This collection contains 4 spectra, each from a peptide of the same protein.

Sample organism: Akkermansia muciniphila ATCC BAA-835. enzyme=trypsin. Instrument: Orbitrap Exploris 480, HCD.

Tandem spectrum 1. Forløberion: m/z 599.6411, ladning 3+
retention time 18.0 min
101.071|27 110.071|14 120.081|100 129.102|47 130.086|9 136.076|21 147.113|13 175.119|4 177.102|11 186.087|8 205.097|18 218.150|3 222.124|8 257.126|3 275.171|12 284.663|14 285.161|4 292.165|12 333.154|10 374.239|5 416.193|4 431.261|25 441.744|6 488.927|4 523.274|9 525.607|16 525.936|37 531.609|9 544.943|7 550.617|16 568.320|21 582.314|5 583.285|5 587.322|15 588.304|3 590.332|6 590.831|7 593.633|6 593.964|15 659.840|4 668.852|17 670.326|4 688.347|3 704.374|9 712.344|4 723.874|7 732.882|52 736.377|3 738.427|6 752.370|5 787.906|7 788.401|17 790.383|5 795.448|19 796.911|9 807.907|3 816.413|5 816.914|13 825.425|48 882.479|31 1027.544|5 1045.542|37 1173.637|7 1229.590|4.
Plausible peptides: {"FGQGAYKYSGGLHGVGAK": "99%"}
Annotated peaks: imm F (120.081); y15²⁺ (732.882); y17²⁺ (825.425); y1-H2O (129.102); y11 (1045.542); y10 (882.479); imm Q (101.071); y5 (431.261); imm Y (136.076); y6 (568.320); y9 (795.448); b2 (205.097); y16-NH3²⁺ (788.401); y13²⁺ (668.852); y17³⁺ (550.617); parent-NH3³⁺ (593.964); y12²⁺ (587.322); imm H (110.071); y6²⁺ (284.663); y1 (147.113); y3 (275.171); YK internal (292.165); a2 (177.102); b3 (333.154); y16²⁺ (796.911); y14²⁺ (704.374); y1-NH3 (130.086); y16³⁺ (531.609); y11²⁺ (523.274); GQ internal (186.087); y12 (1173.637); y15-H2O²⁺ (723.874); y16-H2O²⁺ (787.906); y8 (738.427); parent-H2O³⁺ (593.633); y10²⁺ (441.744); b16²⁺ (790.383); b7 (752.370); y17-H2O²⁺ (816.413); y4 (374.239); y15³⁺ (488.927); b12 (1229.590); b14²⁺ (712.344); y2 (218.150); QGA internal (257.126)

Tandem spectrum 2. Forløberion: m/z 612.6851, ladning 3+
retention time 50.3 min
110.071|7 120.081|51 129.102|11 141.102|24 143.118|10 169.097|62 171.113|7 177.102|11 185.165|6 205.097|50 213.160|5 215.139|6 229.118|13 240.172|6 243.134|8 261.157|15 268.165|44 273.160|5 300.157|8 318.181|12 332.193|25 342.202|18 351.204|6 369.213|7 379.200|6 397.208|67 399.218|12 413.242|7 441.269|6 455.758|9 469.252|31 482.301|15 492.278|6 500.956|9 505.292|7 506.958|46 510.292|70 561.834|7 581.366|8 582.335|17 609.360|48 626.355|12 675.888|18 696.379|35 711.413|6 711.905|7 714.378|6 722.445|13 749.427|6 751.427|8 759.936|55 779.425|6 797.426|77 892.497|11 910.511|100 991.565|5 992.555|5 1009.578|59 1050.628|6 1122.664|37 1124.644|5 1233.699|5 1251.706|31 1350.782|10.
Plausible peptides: {"FGIPAVELVLTNLHAGGK": "99%"}
Annotated peaks: y9 (910.511); y8 (797.426); PAVEL internal (510.292); PAVE internal (397.208); PA internal (169.097); y10 (1009.578); y15²⁺ (759.936); imm F (120.081); b2 (205.097); PAVELV internal (609.360); y15³⁺ (506.958); GIP internal (268.165); y11 (1122.664); y7 (696.379); y5 (469.252); y12 (1251.706); y4 (332.193); PA-CO internal (141.102); y13²⁺ (675.888); VEL internal (342.202); y6 (582.335); y3 (261.157); VE internal (229.118); y12²⁺ (626.355); b3 (318.181); y8²⁺ (399.218); a2 (177.102); y1-H2O (129.102); y9-H2O (892.497); y13 (1350.782); GI-CO internal (143.118); y9²⁺ (455.758); y15-NH3²⁺ (751.427); AVE internal (300.157); EL internal (243.134); imm H (110.071); y11²⁺ (561.834); AVEL internal (413.242); GI internal (171.113); y10²⁺ (505.292); y14²⁺ (711.413); LV-CO internal (185.165); LT internal (215.139); VELV internal (441.269); b7 (714.378); y12-H2O (1233.699); y10-H2O (991.565); y10-NH3 (992.555); LV internal (213.160)

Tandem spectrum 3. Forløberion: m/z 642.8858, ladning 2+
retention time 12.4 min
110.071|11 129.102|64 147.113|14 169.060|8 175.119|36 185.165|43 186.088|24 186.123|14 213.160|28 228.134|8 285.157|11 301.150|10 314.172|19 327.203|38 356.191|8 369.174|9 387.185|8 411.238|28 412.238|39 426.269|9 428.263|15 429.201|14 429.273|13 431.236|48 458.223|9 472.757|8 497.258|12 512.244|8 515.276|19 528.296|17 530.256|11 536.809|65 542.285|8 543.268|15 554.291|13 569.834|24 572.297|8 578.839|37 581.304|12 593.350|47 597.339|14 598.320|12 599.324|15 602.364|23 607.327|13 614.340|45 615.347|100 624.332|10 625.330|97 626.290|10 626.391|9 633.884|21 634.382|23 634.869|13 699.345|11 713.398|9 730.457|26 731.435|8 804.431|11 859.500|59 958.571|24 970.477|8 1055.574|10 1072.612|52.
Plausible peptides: {"VLNVEKARLDK": "99%"}
Annotated peaks: y9²⁺ (536.809); y1-H2O (129.102); y7 (859.500); y9 (1072.612); y10²⁺ (593.350); a2 (185.165); b3 (327.203); b2 (213.160); y6 (730.457); y8 (958.571); b10²⁺ (569.834); parent-H2O²⁺ iso1 (634.382); y5 (602.364); parent-H2O²⁺ (633.884); y9-NH3²⁺ (528.296); y1 (147.113); b4 (426.269)

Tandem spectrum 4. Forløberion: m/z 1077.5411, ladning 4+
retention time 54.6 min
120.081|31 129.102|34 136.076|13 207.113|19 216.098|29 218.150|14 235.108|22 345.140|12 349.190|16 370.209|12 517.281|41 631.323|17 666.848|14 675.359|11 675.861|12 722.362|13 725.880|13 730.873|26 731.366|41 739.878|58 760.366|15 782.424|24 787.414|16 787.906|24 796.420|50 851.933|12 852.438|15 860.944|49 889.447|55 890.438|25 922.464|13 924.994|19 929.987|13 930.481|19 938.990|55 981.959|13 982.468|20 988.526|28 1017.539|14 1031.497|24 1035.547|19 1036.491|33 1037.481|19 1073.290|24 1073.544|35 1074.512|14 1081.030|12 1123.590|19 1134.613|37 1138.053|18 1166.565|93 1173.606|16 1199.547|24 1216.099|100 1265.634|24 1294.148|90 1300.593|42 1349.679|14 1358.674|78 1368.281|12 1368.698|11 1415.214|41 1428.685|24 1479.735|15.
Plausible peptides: {"FSSQTKDKLVNTEIEGVVGNVVYEEIKTYFEENPAMAK": "99%"}
Annotated peaks: y21²⁺ (1216.099); y20²⁺ (1166.565); y23²⁺ (1294.148); y24²⁺ (1358.674); b13²⁺ (739.878); b16²⁺ (889.447); b17²⁺ (938.990); b14²⁺ (796.420); b15²⁺ (860.944); y11 (1300.593); b13-NH3²⁺ (731.366); y5 (517.281); y25²⁺ (1415.214); b10 (1134.613); parent-NH3⁴⁺ iso1 (1073.544); y1-H2O (129.102); y9 (1036.491); imm F (120.081); SQ internal (216.098); b18²⁺ (988.526); b13-H2O²⁺ (730.873); b14-NH3²⁺ (787.906); parent-NH3⁴⁺ (1073.290); y12 (1428.685); y17²⁺ (1031.497); y22²⁺ (1265.634); b22³⁺ (782.424); y10 (1199.547); b2 (235.108); y16²⁺ iso1 (982.468); a2 (207.113); b21²⁺ (1123.590); b9 (1035.547); b17-NH3²⁺ (930.481); y19²⁺ (1138.053); y6 (631.323); b14-H2O²⁺ (787.414); y3 (349.190); y26²⁺ (1479.735); b15-NH3²⁺ (852.438); y7 (760.366); b12-NH3²⁺ (666.848); y2 (218.150); b9-H2O (1017.539); y16²⁺ (981.959); b17-H2O²⁺ (929.987); imm Y (136.076); b8 (922.464); NTE internal (345.140); b12²⁺ iso1 (675.861); VVGN internal (370.209); y18²⁺ (1081.030); b15-H2O²⁺ (851.933); b12²⁺ (675.359)

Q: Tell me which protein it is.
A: DNA gyrase subunit B (gyrB, B2URM5).

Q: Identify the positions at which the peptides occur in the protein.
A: FGIPAVELVLTNLHAGGK (101-118), FGQGAYKYSGGLHGVGAK (119-136), FSSQTKDKLVNTEIEGVVGNVVYEEIKTYFEENPAMAK (363-400), VLNVEKARLDK (480-490).

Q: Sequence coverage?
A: They account for 85 of the protein's 852 residues (10%).